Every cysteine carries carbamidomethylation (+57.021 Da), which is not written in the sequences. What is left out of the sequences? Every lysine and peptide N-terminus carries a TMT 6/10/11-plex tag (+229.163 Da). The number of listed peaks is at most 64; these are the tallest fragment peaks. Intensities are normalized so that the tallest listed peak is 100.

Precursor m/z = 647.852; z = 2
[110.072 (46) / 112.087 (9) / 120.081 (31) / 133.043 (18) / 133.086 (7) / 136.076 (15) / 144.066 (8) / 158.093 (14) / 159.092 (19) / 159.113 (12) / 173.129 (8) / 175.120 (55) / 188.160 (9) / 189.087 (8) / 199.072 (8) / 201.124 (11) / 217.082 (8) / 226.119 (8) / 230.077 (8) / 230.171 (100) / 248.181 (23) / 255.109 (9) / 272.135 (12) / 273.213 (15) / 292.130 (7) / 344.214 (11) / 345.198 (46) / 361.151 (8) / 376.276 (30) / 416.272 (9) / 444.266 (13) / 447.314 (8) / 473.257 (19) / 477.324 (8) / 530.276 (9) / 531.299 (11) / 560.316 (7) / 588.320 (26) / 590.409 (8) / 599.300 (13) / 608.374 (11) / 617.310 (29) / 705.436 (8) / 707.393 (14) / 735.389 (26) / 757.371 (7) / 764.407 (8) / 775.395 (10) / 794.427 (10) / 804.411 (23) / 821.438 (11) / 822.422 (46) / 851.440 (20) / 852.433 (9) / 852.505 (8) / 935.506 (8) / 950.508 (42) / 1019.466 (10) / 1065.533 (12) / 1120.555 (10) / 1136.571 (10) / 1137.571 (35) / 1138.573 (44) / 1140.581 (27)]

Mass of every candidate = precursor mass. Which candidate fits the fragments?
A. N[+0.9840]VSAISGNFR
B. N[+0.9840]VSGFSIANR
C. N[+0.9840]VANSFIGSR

Option B: N[+0.9840]VSGFSIANR. How many b and y ions does each candidate match? 8 for A, 12 for B and 6 for C.

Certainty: 99%
Labelled peaks: 175.120 -> y1+ +R; 560.316 -> y5+; 764.407 -> y7+ +GF; 851.440 -> y8+ +S; 950.508 -> y9+ +V; 345.198 -> b1+ +N[+0.9840]; 444.266 -> b2+ +V; 531.299 -> b3+ +S; 588.320 -> b4+ +G; 735.389 -> b5+ +F; 822.422 -> b6+ +S; 935.506 -> b7+ +I; 158.093 -> y1-NH3+; 272.135 -> y2-NH3+; 804.411 -> b6-H2O+; 416.272 -> a2+; 707.393 -> a5+; 794.427 -> a6+; 292.130 -> internal-SGF; 112.087 -> imm(R-NH3); 120.081 -> imm(F); 230.171 -> cleaved tag; 852.433 -> y8+ iso1